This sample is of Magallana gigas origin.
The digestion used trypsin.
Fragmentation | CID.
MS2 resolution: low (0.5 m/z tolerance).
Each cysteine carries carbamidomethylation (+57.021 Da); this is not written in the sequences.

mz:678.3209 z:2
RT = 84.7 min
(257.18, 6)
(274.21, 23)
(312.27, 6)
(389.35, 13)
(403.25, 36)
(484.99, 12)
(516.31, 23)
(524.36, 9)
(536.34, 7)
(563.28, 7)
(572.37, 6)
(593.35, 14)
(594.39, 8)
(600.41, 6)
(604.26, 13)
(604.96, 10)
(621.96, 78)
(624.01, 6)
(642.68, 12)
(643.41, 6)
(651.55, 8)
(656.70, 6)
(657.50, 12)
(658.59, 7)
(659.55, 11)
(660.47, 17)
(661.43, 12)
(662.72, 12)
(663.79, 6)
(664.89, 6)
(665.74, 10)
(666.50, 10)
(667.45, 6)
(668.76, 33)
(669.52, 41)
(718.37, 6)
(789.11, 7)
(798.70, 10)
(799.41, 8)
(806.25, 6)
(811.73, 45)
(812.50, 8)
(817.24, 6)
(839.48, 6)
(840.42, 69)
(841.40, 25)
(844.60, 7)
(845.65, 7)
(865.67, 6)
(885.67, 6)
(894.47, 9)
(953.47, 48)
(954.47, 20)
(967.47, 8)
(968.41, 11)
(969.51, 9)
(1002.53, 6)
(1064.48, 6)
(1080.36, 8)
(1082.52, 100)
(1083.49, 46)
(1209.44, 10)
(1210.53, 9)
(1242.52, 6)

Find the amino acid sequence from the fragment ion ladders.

Precursor m/z = 678.3209, charge = 2+, neutral mass = 1354.627 Da.

y ladder, read from the C-terminal end, beginning with water plus a proton (19.018):
y 389.35: +370.33 = a gap (residues unknown)
y 536.34: +146.99 = F
y 593.35: +57.01 = G
y 840.42: +247.07 = a gap that could be C(+57.02) + S
y 953.47: +113.05 = L/I
y 1082.52: +129.05 = E
y 1242.52: +160.00 = C(+57.02)
Mass difference, last y ion to MH+: 113.11 = L/I

b ladder (N-terminus first), start = proton (1.007):
b2 274.21: +273.20 = a gap that could be C(+57.02) + L/I, or S + W
b3 403.25: +129.04 = E
b4 516.31: +113.06 = L/I
b 967.47: +451.16 = a gap (residues unknown)
b 1209.44: +241.97 = a gap that could be E + L/I, or K/Q + N
Last b -> MH+ - H2O (whole peptide): 128.18 = K/Q

These steps get as far as LCEL<247.07>GF<241.97>(K/Q), leaving the gaps open. I and L are not distinguished.

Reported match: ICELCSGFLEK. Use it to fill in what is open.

The gap of 247.07 is C[+57.0215]S, calculated 247.063.
The gap of 241.97 is LE, calculated 242.127.
Total: 1354.626 Da calculated, 1354.627 Da from the precursor.

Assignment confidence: near certain
Fragment ions: 274.21 (b2+); 389.35 (y3+); 403.25 (b3+); 516.31 (b4+); 536.34 (y4+); 593.35 (y5+); 621.96 (y10++); 669.52 (p-H2O++); 840.42 (y7+); 841.40 (y7+ 13C); 953.47 (y8+); 954.47 (y8+ 13C); 967.47 (b8+); 1064.48 (y9-H2O+); 1082.52 (y9+); 1083.49 (y9+ 13C); 1209.44 (b10+); 1210.53 (b10+ 13C); 1242.52 (y10+)